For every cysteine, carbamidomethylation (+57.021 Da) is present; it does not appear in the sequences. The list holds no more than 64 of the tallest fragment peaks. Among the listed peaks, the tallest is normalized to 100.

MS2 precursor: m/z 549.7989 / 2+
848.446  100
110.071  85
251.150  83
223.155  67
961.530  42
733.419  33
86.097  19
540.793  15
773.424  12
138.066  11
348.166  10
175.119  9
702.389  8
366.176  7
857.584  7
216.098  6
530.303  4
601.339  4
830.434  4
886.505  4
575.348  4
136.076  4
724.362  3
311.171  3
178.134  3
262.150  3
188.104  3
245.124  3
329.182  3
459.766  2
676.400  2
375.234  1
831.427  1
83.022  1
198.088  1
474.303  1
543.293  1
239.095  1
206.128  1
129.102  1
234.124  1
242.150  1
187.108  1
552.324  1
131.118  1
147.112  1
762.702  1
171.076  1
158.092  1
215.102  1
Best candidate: HLDGTTVLSR, 0.99
PTMs: none; Molecular formula: C46H79N15O16; Theoretical neutral mass: 1097.5829 Da; From protein: ATP synthase subunit beta (atpD, P26527); Protein positions: 335-344; Taxon: Synechocystis sp.; Termini: one end was not made by the enzyme
Annotation:
86.10  L/I immonium
110.07  H immonium
158.09  y1-NH3
175.12  y1
223.16  a2
245.12  y2-NH3
251.15  b2
262.15  y2
348.17  b3-H2O
366.18  b3
375.23  y3
474.30  y4
540.79  precursor-H2O++
575.35  y5
676.40  y6
724.36  b7
733.42  y7
830.43  y8-H2O
831.43  y8-NH3
848.45  y8
961.53  y9

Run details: The sample was taken from Synechocystis sp. PCC 6803 substr. GT-S. The study aims to model the structure of the cyanobacterial phycobilisome core and its coupling to the photosystems. Isolated phycobilisome core preparations were cross-linked with an isotope-coded cross-linker, and the cross-links were identified by mass spectrometry. The cross-link restraints were combined with homology modeling. The sample: treatment: BS3 chemical cross-linking. Digestion protease: trypsin. Data were collected on Q Exactive HF.